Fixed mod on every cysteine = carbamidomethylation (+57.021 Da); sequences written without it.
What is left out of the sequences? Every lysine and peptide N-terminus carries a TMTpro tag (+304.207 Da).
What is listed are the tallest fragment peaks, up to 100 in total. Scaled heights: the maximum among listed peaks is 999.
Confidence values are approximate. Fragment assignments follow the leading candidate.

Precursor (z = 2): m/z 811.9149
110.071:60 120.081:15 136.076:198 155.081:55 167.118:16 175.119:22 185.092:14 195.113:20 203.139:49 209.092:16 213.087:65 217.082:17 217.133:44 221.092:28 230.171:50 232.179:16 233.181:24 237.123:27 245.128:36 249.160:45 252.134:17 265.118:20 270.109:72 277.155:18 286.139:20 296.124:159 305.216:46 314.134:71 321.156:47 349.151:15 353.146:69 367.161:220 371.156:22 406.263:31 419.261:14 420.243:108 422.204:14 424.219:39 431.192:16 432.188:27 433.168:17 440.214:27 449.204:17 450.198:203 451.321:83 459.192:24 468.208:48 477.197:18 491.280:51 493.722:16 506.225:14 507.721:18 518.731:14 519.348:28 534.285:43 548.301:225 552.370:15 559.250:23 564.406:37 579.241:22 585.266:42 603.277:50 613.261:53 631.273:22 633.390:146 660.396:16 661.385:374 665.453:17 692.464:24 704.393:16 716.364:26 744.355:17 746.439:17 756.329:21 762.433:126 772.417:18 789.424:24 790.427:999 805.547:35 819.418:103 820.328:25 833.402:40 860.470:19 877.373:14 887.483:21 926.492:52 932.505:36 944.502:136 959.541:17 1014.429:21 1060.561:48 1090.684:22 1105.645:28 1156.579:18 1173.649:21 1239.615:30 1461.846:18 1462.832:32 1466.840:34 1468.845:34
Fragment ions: 203.139 is y2, 833.402 is y8, 420.243 is b1, 491.280 is b2, 548.301 is b3, 661.385 is b4, 790.427 is b5, 887.483 is b6, 944.502 is b7, 1156.579 is b9, 772.417 is b5-H2O, 926.492 is b7-H2O, 1239.615 is b10-H2O, 633.390 is a4, 762.433 is a5, 155.081 is int PG, 185.092 is int PD-CO, 213.087 is int PD, 217.082 is int DT, 237.123 is int TY-CO, 249.160 is int YL-CO, 252.134 is int PGP, 265.118 is int TY, 270.109 is int GPD, 277.155 is int YL, 296.124 is int PDT-H2O, 314.134 is int PDT, 367.161 is int PGPD, 371.156 is int GPDT, 468.208 is int PGPDT, 477.197 is int PDTY, 631.273 is int PGPDTY, 136.076 is Y immonium, 305.216 is intact tag
Candidate: DAGIEPGPDTYLA
P(correct): 0.99
PTMs: only the fixed ones
Molecular formula: C66[13C]7H112N14[15N]2O25
Calculated mass: 1621.8160 Da
Precursor mass error: -0.5 ppm
Matched intensity: 63%
Bonds covered: 9 of 12
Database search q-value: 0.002
Measured neutral mass: 1621.815 Da
Termini: one end was not made by the enzyme
Order not fixed by the main ion series: P8-D9, T10-Y11, L12-A13

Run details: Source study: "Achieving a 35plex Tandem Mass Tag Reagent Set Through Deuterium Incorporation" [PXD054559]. The sample under study is from Homo sapiens. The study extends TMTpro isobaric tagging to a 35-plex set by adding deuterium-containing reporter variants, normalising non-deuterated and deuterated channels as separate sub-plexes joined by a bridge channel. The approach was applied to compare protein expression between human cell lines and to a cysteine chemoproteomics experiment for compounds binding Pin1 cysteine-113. The peptides result from digestion with trypsin. The fragmentation method was HCD.